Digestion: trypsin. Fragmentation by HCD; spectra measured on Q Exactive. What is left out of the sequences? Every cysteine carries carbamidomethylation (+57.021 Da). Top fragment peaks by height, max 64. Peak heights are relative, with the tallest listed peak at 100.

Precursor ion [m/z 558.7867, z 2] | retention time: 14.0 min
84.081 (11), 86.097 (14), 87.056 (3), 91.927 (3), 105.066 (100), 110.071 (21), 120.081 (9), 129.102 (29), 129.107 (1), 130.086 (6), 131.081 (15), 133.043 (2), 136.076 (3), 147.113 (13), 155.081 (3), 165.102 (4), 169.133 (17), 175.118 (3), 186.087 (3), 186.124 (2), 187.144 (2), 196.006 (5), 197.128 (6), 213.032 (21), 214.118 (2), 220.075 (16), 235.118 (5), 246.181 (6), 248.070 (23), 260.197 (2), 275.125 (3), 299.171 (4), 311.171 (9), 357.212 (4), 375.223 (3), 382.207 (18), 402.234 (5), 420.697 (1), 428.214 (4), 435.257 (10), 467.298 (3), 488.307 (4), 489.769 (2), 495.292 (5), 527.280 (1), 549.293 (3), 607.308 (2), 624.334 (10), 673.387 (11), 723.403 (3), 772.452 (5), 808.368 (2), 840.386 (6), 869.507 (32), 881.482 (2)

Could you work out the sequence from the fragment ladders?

Precursor m/z 558.7867, charge 2+, neutral mass 1115.559 Da.

y ions: C-terminus first, starting mass water plus a proton (19.018):
y1 147.113: +128.095 = K
y2 246.181: +99.068 = V
y3 375.223: +129.042 = E
y4 488.307: +113.084 = L/I
y6 673.387: +185.080 = a gap that could be A + N, or G + Q
y7 772.452: +99.065 = V
y8 869.507: +97.055 = P
Delta (MH+ - last y): 247.06 = a gap that could be C(+57.02) + S

Result: {247.06}PV{185.080}LEVK, incomplete where a mass is shown. Each L may be isoleucine.

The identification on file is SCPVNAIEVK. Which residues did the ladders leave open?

247.06 = SC[+57.0215] (calculated 247.063)
185.080 = NA (calculated 185.080)
Its calculated mass is 1115.564 Da, and the precursor gives 1115.559.

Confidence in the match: 0.99
Interpreted peaks: 84.081 is K-NH3 immonium | 86.097 is L/I immonium | 87.056 is N immonium | 129.102 is y1-H2O | 130.086 is y1-NH3 | 133.043 is C(cam) immonium | 147.113 is y1 | 220.075 is a2 | 246.181 is y2 | 248.070 is b2 | 299.171 is internal NAI | 311.171 is internal PVN | 357.212 is y3-H2O | 375.223 is y3 | 382.207 is internal PVNA | 428.214 is internal NAIE | 435.257 is y8 2+ | 488.307 is y4 | 495.292 is internal PVNAI | 624.334 is internal PVNAIE | 673.387 is y6 | 772.452 is y7 | 869.507 is y8